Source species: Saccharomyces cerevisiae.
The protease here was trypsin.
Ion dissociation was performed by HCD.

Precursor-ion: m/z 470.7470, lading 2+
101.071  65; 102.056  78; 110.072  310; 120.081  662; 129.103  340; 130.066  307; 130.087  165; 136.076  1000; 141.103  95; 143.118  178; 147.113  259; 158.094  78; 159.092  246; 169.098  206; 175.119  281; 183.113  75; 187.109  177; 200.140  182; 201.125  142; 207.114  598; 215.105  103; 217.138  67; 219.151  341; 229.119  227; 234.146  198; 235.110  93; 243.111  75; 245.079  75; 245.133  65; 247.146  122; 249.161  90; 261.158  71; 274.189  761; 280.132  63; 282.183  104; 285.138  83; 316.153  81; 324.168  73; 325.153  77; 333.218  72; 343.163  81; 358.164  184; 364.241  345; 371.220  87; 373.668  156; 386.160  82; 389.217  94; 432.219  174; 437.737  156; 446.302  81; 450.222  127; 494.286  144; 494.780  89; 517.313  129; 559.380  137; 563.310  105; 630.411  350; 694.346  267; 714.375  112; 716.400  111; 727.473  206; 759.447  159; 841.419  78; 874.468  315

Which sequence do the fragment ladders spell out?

Precursor at m/z 470.7470 and 2+, hence neutral mass 939.479 Da.

y series read C-terminus first; origin at water plus a proton (19.018):
y1 147.113: +128.095 = K
y2 234.146: +87.033 = S
y4 450.222: +216.076 = maybe C + L/I, or D + T, or E + S; order not shown
y5 563.310: +113.088 = L/I
y6 694.346: +131.036 = M
y7 841.419: +147.073 = F
Subtract the last y ion from the whole peptide (MH+): 99.07 = V

Sequence with mass gaps: VFML<216.076>SK. L stands for leucine or isoleucine, which have the same mass.

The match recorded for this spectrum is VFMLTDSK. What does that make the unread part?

TD weighs 216.075, for the gap of 216.076.
Total: 939.474 Da calculated, 939.479 Da from the precursor.

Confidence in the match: 99%
Fragment annotation: 147.113: y1, 234.146: y2, 450.222: y4, 563.310: y5, 694.346: y6, 841.419: y7, 247.146: b2, 129.103: y1-H2O, 130.087: y1-NH3, 219.151: a2, 120.081: Imm-F